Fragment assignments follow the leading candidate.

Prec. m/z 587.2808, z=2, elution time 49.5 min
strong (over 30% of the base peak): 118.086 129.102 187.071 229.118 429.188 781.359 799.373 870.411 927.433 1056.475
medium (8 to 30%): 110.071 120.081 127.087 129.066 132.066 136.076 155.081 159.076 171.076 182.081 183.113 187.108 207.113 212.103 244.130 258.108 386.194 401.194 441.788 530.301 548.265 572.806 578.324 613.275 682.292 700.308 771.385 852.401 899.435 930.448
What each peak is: {"immonium H": 110.071, "y1": 118.086, "immonium F": 120.081, "internal AG": 129.066, "internal GE-28": 159.076, "internal GE": 187.071, "internal SV": 187.108, "a2": 207.113, "y2-18": 229.118, "internal AGE": 258.108, "a4": 401.194, "b4": 429.188, "b6": 613.275, "b7-18": 682.292, "b7": 700.308, "b8-18": 781.359, "b8": 799.373, "b9-18": 852.401, "b9": 870.411, "a10": 899.435, "b10": 927.433, "b11": 1056.475}
Suggested sequence: SFGHPSSVAGEV (firm)
Modifications: none | Calculated mass: 1172.5462 Da | Mass error: +0.7 ppm | Explained intensity: 70% | Cleavages seen: 7 of 11 | Protein match: Carbamoyl-phosphate synthase [ammonia], mitochondrial (CPS1, P31327) | Location: 60-71 | Precursor neutral mass: 1172.547 Da

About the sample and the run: The analysed material came from Homo sapiens. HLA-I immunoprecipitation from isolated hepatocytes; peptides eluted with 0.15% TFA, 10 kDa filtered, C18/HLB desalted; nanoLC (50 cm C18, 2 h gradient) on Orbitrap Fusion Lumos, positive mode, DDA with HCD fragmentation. Sample conditions: extract: HLA-I bound peptides (immunoprecipitation). Undigested sample; no protease applied. The fragmentation method was HCD, and the measurements were made on Orbitrap Fusion Lumos.